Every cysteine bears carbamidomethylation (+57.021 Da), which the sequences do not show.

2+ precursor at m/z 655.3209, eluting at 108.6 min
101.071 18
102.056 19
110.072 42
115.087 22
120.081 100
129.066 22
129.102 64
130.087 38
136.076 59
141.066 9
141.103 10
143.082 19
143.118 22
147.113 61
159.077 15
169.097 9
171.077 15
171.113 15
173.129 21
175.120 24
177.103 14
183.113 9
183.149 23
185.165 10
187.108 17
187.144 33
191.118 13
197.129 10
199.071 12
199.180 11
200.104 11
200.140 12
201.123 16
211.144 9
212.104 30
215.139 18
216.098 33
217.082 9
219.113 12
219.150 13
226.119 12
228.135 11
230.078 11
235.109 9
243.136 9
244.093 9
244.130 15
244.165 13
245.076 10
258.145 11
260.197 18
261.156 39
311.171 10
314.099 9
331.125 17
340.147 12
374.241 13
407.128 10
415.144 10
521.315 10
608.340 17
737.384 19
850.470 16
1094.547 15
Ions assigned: 147.113 is y1; 261.156 is y2; 374.241 is y3; 521.315 is y4; 608.340 is y5; 737.384 is y6; 850.470 is y7; 1094.547 is y9; 216.098 is b2; 331.125 is b3; 129.102 is y1-H2O; 130.087 is y1-NH3; 244.130 is y2-NH3; 199.071 is b2-NH3; 314.099 is b3-NH3; 102.056 is imm(E); 120.081 is imm(F)
Proposed peptide: TNDELESFLNK (confident)
Theoretical neutral mass: 1308.6198 Da
Error: +5.7 ppm
Explained intensity: 40%
Source protein: Adenylosuccinate synthetase (adss-1, P91134)
Species: Caenorhabditis elegans
Residues whose order the peaks leave open: T1-N2

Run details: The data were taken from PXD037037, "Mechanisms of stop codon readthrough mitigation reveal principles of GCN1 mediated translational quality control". Species in the dataset: Caenorhabditis elegans and Homo sapiens. The protease used was trypsin. The spectra come from Q Exactive HF, and fragmentation was by HCD.